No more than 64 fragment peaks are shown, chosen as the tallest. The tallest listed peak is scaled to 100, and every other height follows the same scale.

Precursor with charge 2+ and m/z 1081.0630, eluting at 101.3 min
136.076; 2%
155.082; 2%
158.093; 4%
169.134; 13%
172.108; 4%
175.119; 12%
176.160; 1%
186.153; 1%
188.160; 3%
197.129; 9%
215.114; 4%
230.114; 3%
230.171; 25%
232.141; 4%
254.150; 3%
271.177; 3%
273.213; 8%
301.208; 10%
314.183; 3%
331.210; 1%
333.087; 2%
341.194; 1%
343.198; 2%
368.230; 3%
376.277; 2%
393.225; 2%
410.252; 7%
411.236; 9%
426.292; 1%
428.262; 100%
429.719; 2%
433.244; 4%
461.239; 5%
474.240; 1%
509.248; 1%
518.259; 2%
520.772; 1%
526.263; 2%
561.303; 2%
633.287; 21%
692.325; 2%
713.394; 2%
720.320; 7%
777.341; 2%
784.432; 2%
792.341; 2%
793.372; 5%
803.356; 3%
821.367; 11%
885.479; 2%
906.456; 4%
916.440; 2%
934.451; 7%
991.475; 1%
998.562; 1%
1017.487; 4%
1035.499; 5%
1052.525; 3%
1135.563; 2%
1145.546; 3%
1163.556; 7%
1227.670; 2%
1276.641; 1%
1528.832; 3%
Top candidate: [+229.1629]-AC[+57.0215]GDSTLTQITAGLDPVGR
Chance of being right: 0.99
Mods: a TMT 6/10/11-plex tag on the N-terminus and carbamidomethylation on C2 | Elemental formula: C87[13C]4H154N25[15N]O32S | Error: +3.1 ppm | Bond coverage: 16 of 18 | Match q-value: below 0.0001 | Organism: Mus musculus | Measured neutral mass: 2160.111 Da | Stretches of unproven order: G13-D15
Explained peaks:
m/z 175.119: y1 +R
m/z 232.141: y2 +G
m/z 331.210: y3 +V
m/z 428.262: y4 +P
m/z 713.394: y7 +GLD
m/z 784.432: y8 +A
m/z 885.479: y9 +T
m/z 998.562: y10 +I
m/z 1227.670: y12 +TQ
m/z 1528.832: y15 +STL
m/z 301.208: b1 +[+229.1629]-A
m/z 461.239: b2 +C[+57.0215]
m/z 518.259: b3 +G
m/z 633.287: b4 +D
m/z 720.320: b5 +S
m/z 821.367: b6 +T
m/z 934.451: b7 +L
m/z 1035.499: b8 +T
m/z 1163.556: b9 +Q
m/z 1276.641: b10 +I
m/z 158.093: y1-NH3
m/z 215.114: y2-NH3
m/z 314.183: y3-NH3
m/z 410.252: y4-H2O
m/z 411.236: y4-NH3
m/z 526.263: y5-NH3
m/z 803.356: b6-H2O
m/z 916.440: b7-H2O
m/z 1017.487: b8-H2O
m/z 1145.546: b9-H2O
m/z 273.213: a1
m/z 433.244: a2
m/z 692.325: a5
m/z 793.372: a6
m/z 906.456: a7
m/z 1135.563: a9
m/z 169.134: PV-CO internal
m/z 197.129: PV internal
m/z 230.114: TQ internal
m/z 254.150: PVG internal
m/z 333.087: C[+57.0215]GD internal
m/z 343.198: LTQ internal
m/z 230.171: intact tag

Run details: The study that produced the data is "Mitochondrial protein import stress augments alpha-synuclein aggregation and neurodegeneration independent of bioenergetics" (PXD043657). Material from Mus musculus was analysed. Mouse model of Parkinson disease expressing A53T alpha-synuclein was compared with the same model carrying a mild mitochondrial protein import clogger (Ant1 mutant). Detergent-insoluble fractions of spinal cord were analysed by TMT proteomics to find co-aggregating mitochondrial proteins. The sample: material: spinal cord, Triton X-100 insoluble fraction; extract: 0.5% Triton X-100 insoluble fraction. Digest: trypsin. What were the spectra measured on? Orbitrap Fusion Lumos.